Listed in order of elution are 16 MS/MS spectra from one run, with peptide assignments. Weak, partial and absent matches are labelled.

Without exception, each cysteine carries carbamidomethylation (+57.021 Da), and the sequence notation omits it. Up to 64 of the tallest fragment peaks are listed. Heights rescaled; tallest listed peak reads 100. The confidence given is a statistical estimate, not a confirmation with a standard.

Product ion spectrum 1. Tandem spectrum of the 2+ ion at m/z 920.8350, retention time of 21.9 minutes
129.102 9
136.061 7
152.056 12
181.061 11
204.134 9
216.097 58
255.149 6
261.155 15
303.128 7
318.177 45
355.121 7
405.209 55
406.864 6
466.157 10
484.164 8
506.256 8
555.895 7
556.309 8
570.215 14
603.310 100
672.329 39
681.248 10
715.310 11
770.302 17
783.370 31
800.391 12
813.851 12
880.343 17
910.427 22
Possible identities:
* SQSS(ph)DTEQQS(ph)PTSGGGK, probability 55%
* SQSSDT(ph)EQQS(ph)PTSGGGK, probability 30%
* SQS(ph)SDTEQQS(ph)PTSGGGK, probability 10%
The fragments leave the site open.
Organism: Homo sapiens
Assigned peaks, taking the likeliest candidate:
mz,ion
204.134,y2 +GK
261.155,y3 +G
318.177,y4 +G
405.209,y5 +S
506.256,y6 +T
603.310,y7 +P
770.302,y8 +S(ph)
216.097,b2 +SQ
303.128,b3 +S
129.102,y1-18
672.329,y8-98
800.391,y9-98

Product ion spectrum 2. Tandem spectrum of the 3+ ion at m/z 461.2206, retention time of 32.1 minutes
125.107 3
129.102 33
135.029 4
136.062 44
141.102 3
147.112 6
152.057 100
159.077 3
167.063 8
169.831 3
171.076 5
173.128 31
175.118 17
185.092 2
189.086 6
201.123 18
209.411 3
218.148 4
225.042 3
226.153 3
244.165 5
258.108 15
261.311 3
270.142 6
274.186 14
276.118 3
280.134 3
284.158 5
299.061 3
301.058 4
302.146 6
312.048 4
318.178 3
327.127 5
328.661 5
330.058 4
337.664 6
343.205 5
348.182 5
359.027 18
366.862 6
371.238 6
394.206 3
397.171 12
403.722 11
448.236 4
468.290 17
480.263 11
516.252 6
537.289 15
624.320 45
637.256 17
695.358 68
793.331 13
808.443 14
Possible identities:
* LSSTSLASGHS(ph)VR, probability 99%
PTMs: phosphorylation on S11 | Error: +0.1 ppm | Organism: Homo sapiens
Assigned peaks:
mz,ion
175.118,y1 +R
274.186,y2 +V
793.331,y7
397.171,y7(2+)
201.123,b2 +LS
343.205,y3-98
480.263,y4-98
537.289,y5-98
624.320,y6-98
695.358,y7-98
348.182,y7-98(2+)
808.443,y8-98
448.236,y9-98(2+)
270.142,b3-18
173.128,a2
159.077,AS internal
171.076,ST-18 internal
189.086,ST internal
258.108,SST-18 internal
276.118,SST internal

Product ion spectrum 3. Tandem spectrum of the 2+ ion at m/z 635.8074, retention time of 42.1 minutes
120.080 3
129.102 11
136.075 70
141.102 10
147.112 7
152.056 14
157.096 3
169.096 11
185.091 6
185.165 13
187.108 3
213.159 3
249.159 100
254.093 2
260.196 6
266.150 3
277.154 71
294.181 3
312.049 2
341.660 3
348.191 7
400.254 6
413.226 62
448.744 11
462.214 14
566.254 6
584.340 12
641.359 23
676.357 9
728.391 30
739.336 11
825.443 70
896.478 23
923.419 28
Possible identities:
* YLAPSGPSGT(ph)LK, probability 55%
* YLAPSGPS(ph)GTLK, probability 45%
The fragments leave the site open.
Organism: Homo sapiens
Assigned peaks, taking the likeliest candidate:
mz,ion
147.112,y1 +K
260.196,y2 +L
341.660,y6(2+)
739.336,y7 +G
923.419,y9 +PS
462.214,y9(2+)
277.154,b2 +YL
348.191,b3 +A
129.102,y1-18
400.254,y4-98
584.340,y6-98
641.359,y7-98
728.391,y8-98
825.443,y9-98
413.226,y9-98(2+)
896.478,y10-98
448.744,y10-98(2+)
249.159,a2
141.102,AP-28 internal
157.096,PS-28 internal
169.096,AP internal
185.091,PS internal
136.075,immonium Y

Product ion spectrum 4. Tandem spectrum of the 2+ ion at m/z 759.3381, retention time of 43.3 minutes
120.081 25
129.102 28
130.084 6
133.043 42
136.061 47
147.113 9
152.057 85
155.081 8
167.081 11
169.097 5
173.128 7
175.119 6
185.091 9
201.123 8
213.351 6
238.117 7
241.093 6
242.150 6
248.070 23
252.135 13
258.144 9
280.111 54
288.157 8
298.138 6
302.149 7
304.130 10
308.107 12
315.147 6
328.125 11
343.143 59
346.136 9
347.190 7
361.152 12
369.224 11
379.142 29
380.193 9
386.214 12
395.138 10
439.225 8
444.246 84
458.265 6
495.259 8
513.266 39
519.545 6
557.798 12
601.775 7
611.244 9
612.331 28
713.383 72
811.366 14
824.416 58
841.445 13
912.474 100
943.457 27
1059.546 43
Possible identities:
* LSCFAQTVS(ph)PAEK, probability 99%
PTMs: phosphorylation on S9 | Error: -1.1 ppm | Organism: Homo sapiens
Assigned peaks:
mz,ion
147.113,y1 +K
347.190,y3 +AE
444.246,y4 +P
611.244,y5 +S(ph)
811.366,y7 +TV
201.123,b2 +LS
361.152,b3 +C
129.102,y1-18
130.084,y1-17
258.144,y2-18
513.266,y5-98
612.331,y6-98
713.383,y7-98
841.445,y8-98
912.474,y9-98
1059.546,y10-98
343.143,b3-18
173.128,a2
169.097,PA internal
248.070,SC internal
280.111,CF-28 internal
298.138,PAE internal
308.107,CF internal
379.142,CFA internal
395.138,SCF internal
120.081,immonium F
133.043,immonium C(cam)

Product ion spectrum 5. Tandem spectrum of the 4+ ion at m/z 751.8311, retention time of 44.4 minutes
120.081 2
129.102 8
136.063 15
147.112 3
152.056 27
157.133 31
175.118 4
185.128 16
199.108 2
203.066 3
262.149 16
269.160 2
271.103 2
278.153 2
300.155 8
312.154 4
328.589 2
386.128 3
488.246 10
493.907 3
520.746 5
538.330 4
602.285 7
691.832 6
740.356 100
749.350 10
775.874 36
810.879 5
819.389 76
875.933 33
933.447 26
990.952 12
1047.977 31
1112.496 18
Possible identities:
* ALDS(ph)NSLENDDLSAPGREPGHFNPESR, probability 60%
* ALDSNS(ph)LENDDLSAPGREPGHFNPESR, probability 40%
The fragments leave the site open.
Organism: Homo sapiens
Assigned peaks, taking the likeliest candidate:
mz,ion
175.118,y1 +R
262.149,y2 +S
488.246,y4 +PE
602.285,y5 +N
749.350,y6 +F
520.746,y9(2+) +PGH
691.832,y12(2+) +GRE
740.356,y13(2+) +P
493.907,y13(3+)
775.874,y14(2+) +A
819.389,y15(2+) +S
875.933,y16(2+) +L
933.447,y17(2+) +D
990.952,y18(2+) +D
1047.977,y19(2+) +N
1112.496,y20(2+) +E
185.128,b2 +AL
300.155,b3 +D
810.879,y15-17(2+)
157.133,a2
120.081,immonium F

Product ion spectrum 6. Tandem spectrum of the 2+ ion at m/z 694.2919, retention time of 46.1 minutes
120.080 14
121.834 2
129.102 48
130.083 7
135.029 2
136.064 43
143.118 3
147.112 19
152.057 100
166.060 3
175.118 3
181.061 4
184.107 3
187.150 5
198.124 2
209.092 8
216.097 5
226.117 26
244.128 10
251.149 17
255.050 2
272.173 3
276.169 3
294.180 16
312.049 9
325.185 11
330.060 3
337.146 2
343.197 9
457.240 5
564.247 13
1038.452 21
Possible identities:
* DKVNCS(ph)FYFK, probability 98%
PTMs: phosphorylation on S6 | Error: +0.9 ppm
Assigned peaks:
mz,ion
147.112,y1 +K
294.180,y2 +F
244.128,b2 +DK
343.197,b3 +V
457.240,b4 +N
129.102,y1-18
276.169,y2-18
226.117,b2-18
325.185,b3-18
120.080,immonium F

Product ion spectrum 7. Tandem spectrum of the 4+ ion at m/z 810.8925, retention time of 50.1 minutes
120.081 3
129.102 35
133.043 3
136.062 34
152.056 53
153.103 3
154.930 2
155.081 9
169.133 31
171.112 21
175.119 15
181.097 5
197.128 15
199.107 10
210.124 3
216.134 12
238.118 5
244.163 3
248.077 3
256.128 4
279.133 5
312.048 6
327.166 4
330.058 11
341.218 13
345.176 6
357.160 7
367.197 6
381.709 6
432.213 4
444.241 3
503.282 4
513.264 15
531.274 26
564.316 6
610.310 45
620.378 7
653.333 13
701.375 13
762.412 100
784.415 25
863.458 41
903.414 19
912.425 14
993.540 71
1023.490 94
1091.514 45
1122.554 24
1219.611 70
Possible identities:
* KVSGTLDT(ph)PEKTVDSQGPTPVCTPTFLER, probability 65%
* KVSGTLDTPEKTVDS(ph)QGPTPVCTPTFLER, probability 10%
* KVSGTLDTPEKT(ph)VDSQGPTPVCTPTFLER, probability 5%
The fragments leave the site open.
Organism: Homo sapiens
Assigned peaks, taking the likeliest candidate:
mz,ion
175.119,y1 +R
564.316,y4 +FLE
762.412,y6 +PT
381.709,y6(2+)
863.458,y7 +T
1023.490,y8 +C
1122.554,y9 +V
1219.611,y10 +P
610.310,y10(2+)
701.375,b7
912.425,b17(2+)
784.415,b8-98
903.414,b17-18(2+)
155.081,GP internal
169.133,PV-28 internal
171.112,PT-28 internal
181.097,PT-18 internal
197.128,PV internal
199.107,PT internal
238.118,GPT-18 internal
256.128,GPT internal
345.176,VSGT internal
357.160,PVC internal
444.241,KTVD internal
120.081,immonium F
133.043,immonium C(cam)

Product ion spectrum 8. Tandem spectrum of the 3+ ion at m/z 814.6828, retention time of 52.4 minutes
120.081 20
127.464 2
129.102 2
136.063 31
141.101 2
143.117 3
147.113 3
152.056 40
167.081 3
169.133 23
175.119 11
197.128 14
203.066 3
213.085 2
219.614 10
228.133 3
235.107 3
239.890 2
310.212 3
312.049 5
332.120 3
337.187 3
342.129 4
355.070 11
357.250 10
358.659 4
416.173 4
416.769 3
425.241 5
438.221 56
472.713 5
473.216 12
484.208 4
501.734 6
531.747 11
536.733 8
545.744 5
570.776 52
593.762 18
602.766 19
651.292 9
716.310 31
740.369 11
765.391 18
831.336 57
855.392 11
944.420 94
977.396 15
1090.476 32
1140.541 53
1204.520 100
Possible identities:
* DSFDDRGPSLNPVLDYDHGS(ph)R, probability 99%
PTMs: phosphorylation on S20 | Error: -0.8 ppm | Organism: Homo sapiens
Assigned peaks:
mz,ion
175.119,y1 +R
203.066,b2 +DS
977.396,b9
1090.476,b10 +L
545.744,b10(2+)
1204.520,b11 +N
602.766,b11(2+)
651.292,b12(2+) +P
438.221,y4-98
219.614,y4-98(2+)
716.310,y6-98
358.659,y6-98(2+)
831.336,y7-98
416.173,y7-98(2+)
944.420,y8-98
472.713,y8-98(2+)
1140.541,y10-98
570.776,y10-98(2+)
332.120,b3-18
536.733,b10-18(2+)
593.762,b11-18(2+)
169.133,PV-28 internal
197.128,PV internal
228.133,LN internal
235.107,SF internal
310.212,PVL internal
425.241,PVLD internal
120.081,immonium F

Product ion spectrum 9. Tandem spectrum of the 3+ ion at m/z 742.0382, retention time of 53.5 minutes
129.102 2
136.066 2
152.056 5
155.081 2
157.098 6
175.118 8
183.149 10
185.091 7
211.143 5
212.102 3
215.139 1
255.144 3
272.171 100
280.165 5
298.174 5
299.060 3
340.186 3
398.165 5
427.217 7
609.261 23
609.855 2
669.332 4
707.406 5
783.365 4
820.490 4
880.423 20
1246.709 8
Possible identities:
* SPLELGEKLS(ph)PLPGGPGAGDPR, probability 90%
PTMs: phosphorylation on S10 | Error: -0.4 ppm | Organism: Homo sapiens
Assigned peaks:
mz,ion
175.118,y1 +R
272.171,y2 +P
669.332,y7
783.365,y9 +GG
880.423,y10 +P
185.091,b2 +SP
298.174,b3 +L
427.217,b4 +E
255.144,y2-17
280.165,b3-18
1246.709,b12-98
157.098,a2
155.081,PG internal
183.149,PL-28 internal
211.143,PL internal
212.102,PGG internal
340.186,PLE internal
398.165,PGAGD internal

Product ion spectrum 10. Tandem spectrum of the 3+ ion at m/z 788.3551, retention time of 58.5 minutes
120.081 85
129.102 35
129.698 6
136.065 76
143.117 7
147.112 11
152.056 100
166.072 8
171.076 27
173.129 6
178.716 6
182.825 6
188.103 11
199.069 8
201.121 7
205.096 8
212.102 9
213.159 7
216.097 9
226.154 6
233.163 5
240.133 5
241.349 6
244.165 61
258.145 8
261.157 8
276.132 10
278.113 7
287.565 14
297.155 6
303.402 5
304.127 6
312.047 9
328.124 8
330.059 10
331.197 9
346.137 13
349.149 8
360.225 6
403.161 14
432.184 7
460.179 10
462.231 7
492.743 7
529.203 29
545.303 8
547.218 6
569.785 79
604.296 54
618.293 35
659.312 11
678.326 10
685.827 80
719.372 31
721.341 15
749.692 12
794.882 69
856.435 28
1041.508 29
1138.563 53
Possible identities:
* QSFGGSLFAYS(ph)PGGAHGMLSSPK, probability 99%
PTMs: phosphorylation on S11 | Error: -0.8 ppm | Organism: Homo sapiens
Assigned peaks:
mz,ion
147.112,y1 +K
244.165,y2 +P
331.197,y3 +S
719.372,y7
856.435,y8 +H
1041.508,y11 +GGA
1138.563,y12 +P
569.785,y12(2+)
216.097,b2 +QS
129.102,y1-18
226.154,y2-18
604.296,y13-98(2+)
685.827,y14-98(2+)
721.341,y15-98(2+)
794.882,y16-98(2+)
199.069,b2-17
346.137,b3-17
403.161,b4-17
460.179,b5-17
547.218,b6-17
659.312,b7-18
188.103,a2
173.129,SL-28 internal
201.121,SL internal
205.096,FG internal
212.102,PGG internal
233.163,LF-28 internal
240.133,GSL-18 internal
258.145,GSL internal
261.157,LF internal
349.149,SFGG internal
120.081,immonium F

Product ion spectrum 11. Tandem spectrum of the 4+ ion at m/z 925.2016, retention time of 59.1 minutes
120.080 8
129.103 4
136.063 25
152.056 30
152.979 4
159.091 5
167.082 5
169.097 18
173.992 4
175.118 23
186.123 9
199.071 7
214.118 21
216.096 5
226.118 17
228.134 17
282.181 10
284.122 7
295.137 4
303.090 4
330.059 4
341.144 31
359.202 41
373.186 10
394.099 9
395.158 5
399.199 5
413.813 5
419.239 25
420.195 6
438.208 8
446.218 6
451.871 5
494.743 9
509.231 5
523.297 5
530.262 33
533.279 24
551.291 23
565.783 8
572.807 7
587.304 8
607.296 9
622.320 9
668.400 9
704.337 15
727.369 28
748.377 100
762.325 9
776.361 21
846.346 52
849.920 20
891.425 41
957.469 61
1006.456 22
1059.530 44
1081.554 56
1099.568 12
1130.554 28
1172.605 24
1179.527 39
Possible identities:
* AQHTLPQDPAIVQSSLGSASASPFQPHVPYS(ph)PFR, probability 90%
PTMs: phosphorylation on S31 | Error: +1.3 ppm | Organism: Homo sapiens
Assigned peaks:
mz,ion
175.118,y1 +R
419.239,y3 +PF
846.346,y6 +PYS(ph)
1179.527,y9 +PHV
776.361,y12(2+) +PFQ
1006.456,y18(2+)
438.208,b4
551.291,b5 +L
891.425,b8 +PQD
446.218,b8(2+)
494.743,b9(2+) +P
1059.530,b10 +A
530.262,b10(2+)
1172.605,b11 +I
748.377,y6-98
1081.554,y9-98
727.369,y12-98(2+)
849.920,y15-98(2+)
957.469,y18-98(2+)
420.195,b4-18
533.279,b5-18
523.297,a5
169.097,PA internal
216.096,QS internal
226.118,PQ internal
228.134,VQ internal
282.181,PAI internal
284.122,DPA internal
341.144,PQD internal
373.186,PFQ internal
509.231,PQDPA internal
607.296,PFQPH internal
622.320,PQDPAI internal
120.080,immonium F

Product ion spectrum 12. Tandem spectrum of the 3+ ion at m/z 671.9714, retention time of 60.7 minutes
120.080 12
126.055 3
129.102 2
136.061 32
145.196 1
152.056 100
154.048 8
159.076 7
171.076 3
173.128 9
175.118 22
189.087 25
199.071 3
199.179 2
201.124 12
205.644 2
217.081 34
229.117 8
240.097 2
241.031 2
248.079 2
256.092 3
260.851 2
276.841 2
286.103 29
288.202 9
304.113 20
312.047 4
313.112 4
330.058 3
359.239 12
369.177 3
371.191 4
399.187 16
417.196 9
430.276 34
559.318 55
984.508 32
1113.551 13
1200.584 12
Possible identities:
* SESLIDASEDS(ph)QLEAAIR, probability 98%
PTMs: phosphorylation on S11 | Error: -0.8 ppm | Organism: Homo sapiens
Assigned peaks:
mz,ion
175.118,y1 +R
288.202,y2 +I
359.239,y3 +A
430.276,y4 +A
559.318,y5 +E
217.081,b2 +SE
304.113,b3 +S
417.196,b4 +L
984.508,y9-98
1113.551,y10-98
1200.584,y11-98
199.071,b2-18
286.103,b3-18
399.187,b4-18
189.087,a2
159.076,AS internal
173.128,SL-28 internal
201.124,SL internal
229.117,ID internal
371.191,QLE internal

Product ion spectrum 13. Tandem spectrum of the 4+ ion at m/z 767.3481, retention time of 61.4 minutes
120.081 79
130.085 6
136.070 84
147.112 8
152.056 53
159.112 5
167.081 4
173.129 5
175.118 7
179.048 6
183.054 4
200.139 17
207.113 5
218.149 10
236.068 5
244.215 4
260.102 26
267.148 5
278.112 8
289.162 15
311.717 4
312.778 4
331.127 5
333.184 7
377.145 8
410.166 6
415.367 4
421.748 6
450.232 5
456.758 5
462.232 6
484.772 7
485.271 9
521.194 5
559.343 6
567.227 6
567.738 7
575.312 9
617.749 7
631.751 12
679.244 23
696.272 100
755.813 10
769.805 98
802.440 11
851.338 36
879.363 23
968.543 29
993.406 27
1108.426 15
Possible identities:
* NINDHHSEADEEFYLSVGS(ph)PSVLLDAK, probability 80%
* NINDHHSEADEEFYLSVGSPS(ph)VLLDAK, probability 5%
The fragments leave the site open.
Organism: Homo sapiens
Assigned peaks, taking the likeliest candidate:
mz,ion
147.112,y1 +K
218.149,y2 +A
559.343,y5 +LLD
421.748,y8(2+) +PSV
567.227,b10(2+)
631.751,b11(2+) +E
696.272,b12(2+) +E
769.805,b13(2+) +F
851.338,b14(2+) +Y
130.085,y1-17
968.543,y10-98
484.772,y10-98(2+)
200.139,a2
120.081,immonium F
485.271,y10-98(2+)+i

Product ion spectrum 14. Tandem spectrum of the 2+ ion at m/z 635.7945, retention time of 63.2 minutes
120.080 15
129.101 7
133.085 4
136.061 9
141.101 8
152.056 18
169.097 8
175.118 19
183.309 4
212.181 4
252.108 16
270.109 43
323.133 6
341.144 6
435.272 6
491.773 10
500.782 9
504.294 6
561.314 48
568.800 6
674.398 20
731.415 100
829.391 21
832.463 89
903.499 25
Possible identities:
* DGPATGLGS(ph)FLR, probability 99%
PTMs: phosphorylation on S9 | Error: -0.8 ppm | Organism: Homo sapiens
Assigned peaks:
mz,ion
175.118,y1 +R
435.272,y3 +FL
829.391,y7
270.109,b3 +DGP
341.144,b4 +A
504.294,y4-98
561.314,y5-98
674.398,y6-98
731.415,y7-98
832.463,y8-98
903.499,y9-98
500.782,y10-98(2+)
323.133,b4-18
141.101,PA-28 internal
169.097,PA internal
120.080,immonium F

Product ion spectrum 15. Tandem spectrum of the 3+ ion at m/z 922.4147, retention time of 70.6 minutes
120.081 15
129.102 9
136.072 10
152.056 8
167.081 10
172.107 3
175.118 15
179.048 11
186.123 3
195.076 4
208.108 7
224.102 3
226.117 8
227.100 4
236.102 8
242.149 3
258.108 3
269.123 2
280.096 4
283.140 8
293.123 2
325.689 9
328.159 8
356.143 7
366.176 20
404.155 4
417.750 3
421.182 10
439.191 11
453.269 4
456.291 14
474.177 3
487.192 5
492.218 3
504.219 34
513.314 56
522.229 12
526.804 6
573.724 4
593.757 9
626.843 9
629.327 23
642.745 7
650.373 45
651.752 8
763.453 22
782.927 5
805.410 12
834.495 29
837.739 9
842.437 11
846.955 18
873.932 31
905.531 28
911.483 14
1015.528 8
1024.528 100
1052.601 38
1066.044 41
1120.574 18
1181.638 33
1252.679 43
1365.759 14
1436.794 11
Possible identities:
* SS(ph)PGQT(ph)PEEGAQALAEFAALHGPALR, probability 90%
* S(ph)SPGQT(ph)PEEGAQALAEFAALHGPALR, probability 10%
The fragments leave the site open.
PTMs: phosphorylation on S2 and phosphorylation on T6 | Error: -1.3 ppm | Organism: Homo sapiens
Assigned peaks, taking the likeliest candidate:
mz,ion
175.118,y1 +R
456.291,y4 +PAL
513.314,y5 +G
650.373,y6 +H
325.689,y6(2+)
763.453,y7 +L
834.495,y8 +A
417.750,y8(2+)
905.531,y9 +A
453.269,y9(2+)
1052.601,y10 +F
526.804,y10(2+)
1181.638,y11 +E
1252.679,y12 +A
626.843,y12(2+)
1365.759,y13 +L
1436.794,y14 +A
782.927,y15(2+) +Q
846.955,y17(2+) +GA
911.483,y18(2+) +E
1024.528,y20(2+) +PE
837.739,y24(3+)
1015.528,y20-18(2+)
1066.044,y21-98(2+)
439.191,b5-98
226.117,GPA internal
227.100,PE internal
258.108,EGA internal
283.140,PGQ internal
328.159,GAQA internal
356.143,PEE internal
120.081,immonium F

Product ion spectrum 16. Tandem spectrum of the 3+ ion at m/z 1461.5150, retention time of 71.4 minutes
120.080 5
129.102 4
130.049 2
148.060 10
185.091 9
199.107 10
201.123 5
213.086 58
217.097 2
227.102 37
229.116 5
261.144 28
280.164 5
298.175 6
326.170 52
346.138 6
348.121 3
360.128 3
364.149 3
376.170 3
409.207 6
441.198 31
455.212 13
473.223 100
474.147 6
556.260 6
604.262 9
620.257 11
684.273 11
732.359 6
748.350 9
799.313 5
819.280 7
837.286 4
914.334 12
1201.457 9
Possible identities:
* FSEMMNNMGGDEDVDLPEVDGADDDS(ph)QDS(ph)DDEKM(ox)PDLE, probability 45%
Assigned peaks:
mz,ion
148.060,y1 +E
261.144,y2 +L
376.170,y3 +D
473.223,y4 +P
620.257,y5 +M(ox)
748.350,y6 +K
364.149,b3 +FSE
130.049,y1-18
455.212,y4-18
556.260,y5-64
217.097,b2-18
346.138,b3-18
837.286,b7-17
326.170,DLP internal
348.121,SEM internal
441.198,PEVD internal
120.080,immonium F

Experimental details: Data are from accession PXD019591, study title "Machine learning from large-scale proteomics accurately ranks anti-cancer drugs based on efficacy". Derived from Homo sapiens. Peptides were generated by digestion with trypsin. Acquired on Q Exactive Plus.